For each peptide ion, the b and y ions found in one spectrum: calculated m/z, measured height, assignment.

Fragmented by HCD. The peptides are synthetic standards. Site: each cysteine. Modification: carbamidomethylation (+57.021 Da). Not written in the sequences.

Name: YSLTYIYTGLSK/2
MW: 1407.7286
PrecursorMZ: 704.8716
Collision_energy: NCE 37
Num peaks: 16
147.1128 157 y1
234.1448 709 y2
251.1026 684 b2
347.2289 223 y3
364.1867 47 b3
404.2504 747 y4
465.2344 123 b4
505.2980 862 y5
628.2977 17 b5
668.3614 999 y6
741.3818 8 b6
781.4454 482 y7
944.5088 340 y8
1045.5564 244 y9
1158.6405 60 y10
1245.6725 49 y11

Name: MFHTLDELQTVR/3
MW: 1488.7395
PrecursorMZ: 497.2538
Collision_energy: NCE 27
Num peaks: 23
175.1190 129 y1
188.1212 11 y3 2+
252.1505 62 y4 2+
274.1874 86 y2
308.6925 57 y5 2+
373.1705 73 b6 2+
375.2350 629 y3
416.1751 73 b3
437.6918 90 b7 2+
487.2693 35 y8 2+
494.2339 45 b8 2+
503.2936 999 y4
517.2228 66 b4
558.2631 10 b9 2+
606.3226 23 y10 2+
616.3777 154 y5
630.3068 63 b5
679.8568 25 y11 2+
745.3338 164 b6
860.4472 31 y7
874.3763 640 b7
987.4604 88 b8
1074.5790 16 y9

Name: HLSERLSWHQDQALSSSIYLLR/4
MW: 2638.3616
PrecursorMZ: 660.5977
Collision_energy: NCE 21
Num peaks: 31
175.1190 47 y1
251.1503 65 b2
282.6788 43 y4 2+
288.2030 73 y2
339.2209 46 y5 2+
401.2871 122 y3
425.5511 48 b10 3+
426.2529 76 y7 2+
463.8935 81 b11 3+
469.7689 71 y8 2+
506.5797 212 b12 3+
530.2587 999 b13 3+
564.3504 690 y4
567.9534 716 b14 3+
596.9641 492 b15 3+
623.3260 59 b5
625.9747 105 b16 3+
637.8231 44 b10 2+
654.9854 524 b17 3+
677.4344 236 y5
692.6801 126 b18 3+
695.3365 61 b11 2+
747.0345 85 b19 3+
759.3658 64 b12 2+
764.4665 234 y6
784.7292 73 b20 3+
794.8844 367 b13 2+
894.9424 99 b15 2+
938.5306 485 y8
981.9745 98 b17 2+
1051.6146 78 y9

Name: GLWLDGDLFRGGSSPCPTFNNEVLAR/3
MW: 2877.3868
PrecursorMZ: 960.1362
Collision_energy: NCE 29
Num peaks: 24
171.1128 186 b2
175.1190 385 y1
246.1561 156 y2
357.1921 880 b3
458.3085 174 y4
470.2762 152 b4
580.8066 527 y10 2+
585.3031 106 b5
587.3511 84 y5
701.3940 105 y6
709.3483 322 y12 2+
752.8643 128 y13 2+
815.4370 419 y7
931.4523 149 y17 2+
962.5054 246 y8
1004.9865 168 y18 2+
1061.5286 189 y19 2+
1063.5531 247 y9
1119.0420 91 y20 2+
1160.6058 999 y10
1205.0663 522 y22 2+
1261.6083 391 y23 2+
1417.6892 163 y12
1461.7122 201 b14

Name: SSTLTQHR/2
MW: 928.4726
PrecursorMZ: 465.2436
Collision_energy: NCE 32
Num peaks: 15
175.0713 129 b2
175.1190 252 y1
271.1457 71 y4 2+
276.1190 70 b3
312.1779 172 y2
327.6877 136 y5 2+
378.2116 181 y6 2+
389.2031 9 b4
421.7276 107 y7 2+
440.2365 247 y3
541.2841 999 y4
618.3093 8 b6
654.3682 579 y5
755.4158 431 y6
842.4479 31 y7